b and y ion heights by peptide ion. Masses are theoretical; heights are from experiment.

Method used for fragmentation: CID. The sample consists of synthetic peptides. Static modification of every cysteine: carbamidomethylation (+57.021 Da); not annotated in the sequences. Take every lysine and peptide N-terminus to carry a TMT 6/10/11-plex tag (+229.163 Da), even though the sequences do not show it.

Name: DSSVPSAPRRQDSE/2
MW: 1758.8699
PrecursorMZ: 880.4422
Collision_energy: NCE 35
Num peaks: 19
345.197 7 b1
432.229 1 b2
519.261 6 b3
563.806 3 b9^2
571.781 2 y10^2
618.330 9 b4
621.315 6 y11^2
634.279 3 y5
641.857 5 b10^2
664.831 1 y12^2
705.886 5 b11^2
708.347 100 y13^2
715.382 2 b5
763.400 71 b12^2
802.414 4 b6
806.916 7 b13^2
1126.605 4 b9
1142.555 5 y10
1415.687 4 y13

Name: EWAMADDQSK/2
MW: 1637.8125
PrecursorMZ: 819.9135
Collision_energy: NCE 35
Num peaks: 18
359.213 32 b1
376.276 32 y1
446.732 2 y6^2
463.308 38 y2
545.292 25 b2
591.366 8 y3
616.329 48 b3
640.811 5 y9^2
706.393 100 y4
747.370 45 b4
892.457 45 y6
933.434 92 b6
1023.498 43 y7
1048.461 10 b7
1094.535 30 y8
1176.519 20 b8
1263.551 20 b9
1280.614 35 y9

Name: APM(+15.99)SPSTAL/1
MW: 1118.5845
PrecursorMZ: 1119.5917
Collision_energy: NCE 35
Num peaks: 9
398.260 1 b2
488.271 12 y5
545.295 6 b3
575.304 8 y6
632.328 21 b4
816.412 7 b6
819.392 100 y8
917.460 20 b7
988.497 51 b8

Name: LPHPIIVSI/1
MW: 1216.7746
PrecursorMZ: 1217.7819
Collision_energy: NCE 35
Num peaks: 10
343.254 2 b1
577.366 41 b3
641.423 22 y6
674.419 5 b4
778.482 3 y7
787.503 44 b5
875.535 84 y8
900.587 77 b6
999.655 100 b7
1086.687 31 b8

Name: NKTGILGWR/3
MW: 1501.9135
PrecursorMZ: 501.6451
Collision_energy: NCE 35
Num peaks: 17
175.119 10 y1
344.213 9 b1
351.239 12 b2^2
361.198 2 y2
401.732 12 y7^2
418.220 4 y3
430.274 19 b4^2
486.816 50 b5^2
531.304 9 y4
543.358 47 b6^2
571.869 100 b7^2
580.361 17 y8^2
644.388 6 y5
664.908 23 b8^2
701.471 7 b2
802.519 7 b3
1142.730 2 b7

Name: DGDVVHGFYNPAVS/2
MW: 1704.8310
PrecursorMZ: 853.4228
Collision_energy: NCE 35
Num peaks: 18
373.208 4 y4
455.235 2 b7^2
487.251 1 y5
528.769 3 b8^2
610.301 6 b9^2
616.314 11 b4
650.314 2 y6
667.322 45 b10^2
715.382 16 b5
751.367 74 b12^2
797.383 4 y7
800.901 100 b13^2
909.463 2 b7
991.463 2 y9
1056.531 5 b8
1090.532 4 y10
1219.594 8 b9
1333.637 12 b10

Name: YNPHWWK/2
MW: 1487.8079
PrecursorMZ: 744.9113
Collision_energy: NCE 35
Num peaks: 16
376.276 32 y1
393.234 29 b1
443.250 8 y4^2
464.237 2 b5^2
491.777 4 y5^2
507.276 80 b2
548.798 1 y6^2
557.277 1 b6^2
562.355 76 y2
604.329 10 b3
748.434 24 y3
885.493 25 y4
927.467 33 b5
982.546 100 y5
1096.589 21 y6
1113.547 16 b6

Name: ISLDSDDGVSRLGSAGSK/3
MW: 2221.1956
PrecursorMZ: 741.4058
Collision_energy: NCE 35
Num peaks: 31
343.254 7 b1
376.276 4 y1
430.286 5 b2
463.308 2 y2
502.806 2 y8^2
520.329 8 y3
543.370 5 b3
546.322 3 y9^2
591.366 5 y4
595.856 1 y10^2
624.367 100 y11^2
658.397 39 b4
678.398 6 y5
681.881 75 y12^2
687.857 9 b11^2
745.429 1 b5
782.910 67 y14^2
816.426 1 b14^2
840.424 8 y15^2
848.504 9 y7
851.944 2 b15^2
860.456 32 b6
880.455 2 b16^2
896.966 3 y16^2
923.971 2 b17^2
940.482 35 y17^2
975.483 48 b7
1032.505 34 b8
1091.637 4 y9
1131.573 4 b9
1247.727 2 y11

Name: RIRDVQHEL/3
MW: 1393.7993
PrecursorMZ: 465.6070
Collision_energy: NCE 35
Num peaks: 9
328.232 13 b3^2
386.271 96 b1
398.203 17 y3
435.280 17 b5^2
448.733 9 y7^2
499.355 52 b2
567.838 100 b7^2
625.330 30 y5
632.360 39 b8^2

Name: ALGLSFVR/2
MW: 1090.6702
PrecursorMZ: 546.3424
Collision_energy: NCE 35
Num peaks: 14
175.119 40 y1
274.187 6 y2
301.207 52 b1
414.291 34 b2
421.256 7 y3
471.313 21 b3
508.288 12 y4
584.397 37 b4
621.372 8 y5
671.429 71 b5
678.393 58 y6
791.477 70 y7
818.497 100 b6
917.566 83 b7

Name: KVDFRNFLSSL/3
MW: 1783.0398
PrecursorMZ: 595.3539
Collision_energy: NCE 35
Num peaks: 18
219.134 5 y2
294.218 7 b1^2
343.752 4 b2^2
401.265 100 b3^2
474.800 3 b4^2
552.850 11 b5^2
566.318 1 y5
587.428 1 b1
609.872 4 b6^2
683.406 8 b7^2
739.948 32 b8^2
783.464 31 b9^2
801.523 16 b3
826.980 18 b10^2
836.462 5 y7
983.531 46 y8
1098.558 3 y9
1197.626 1 y10

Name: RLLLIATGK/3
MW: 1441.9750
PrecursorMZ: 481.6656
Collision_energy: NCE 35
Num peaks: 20
193.639 3 b1^2
250.181 4 b2^2
267.676 8 y3^2
306.723 8 b3^2
363.265 35 b4^2
376.276 19 y1
386.271 2 b1
419.807 62 b5^2
433.297 88 y2
455.326 100 b6^2
499.355 1 b2
505.850 35 b7^2
534.345 81 y3
605.382 67 y4
612.439 4 b3
718.466 11 y5
725.523 21 b4
831.550 2 y6
838.608 14 b5
909.645 8 b6

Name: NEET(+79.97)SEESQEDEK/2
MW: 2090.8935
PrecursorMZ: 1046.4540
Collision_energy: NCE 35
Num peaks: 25
344.213 8 b1
376.276 15 y1
473.256 19 b2
505.318 75 y2
602.298 22 b3
620.345 22 y3
745.808 1 y10^2
749.388 10 y4
783.312 3 b4
870.344 1 b5
874.851 1 y12^2
877.446 8 y5
964.478 48 y6
999.387 44 b6
1093.521 27 y7
1128.430 19 b7
1215.462 1 b8
1222.564 15 y8
1309.596 100 y9
1343.520 3 b9
1472.563 12 b10
1490.610 22 y10
1587.590 31 b11
1619.652 8 y11
1716.632 7 b12

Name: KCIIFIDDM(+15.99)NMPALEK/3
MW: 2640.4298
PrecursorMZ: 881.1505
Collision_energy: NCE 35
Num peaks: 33
376.276 8 y1
393.750 4 y5^2
430.775 3 b3^2
459.270 1 y6^2
487.317 10 b4^2
505.318 9 y2
560.851 13 b5^2
587.428 1 b1
617.393 14 b6^2
618.402 10 y3
674.907 36 b7^2
689.440 5 y4
732.420 42 b8^2
786.492 100 y5
805.938 11 b9^2
860.543 64 b3
862.959 41 b10^2
917.533 8 y6
928.480 71 b11^2
973.627 7 b4
977.006 2 b12^2
1012.525 6 b13^2
1031.576 6 y7
1069.067 7 b14^2
1120.695 4 b5
1133.588 8 b15^2
1178.611 5 y8
1233.779 5 b6
1293.638 4 y9
1348.806 3 b7
1408.665 4 y10
1463.833 2 b8
1855.952 1 b11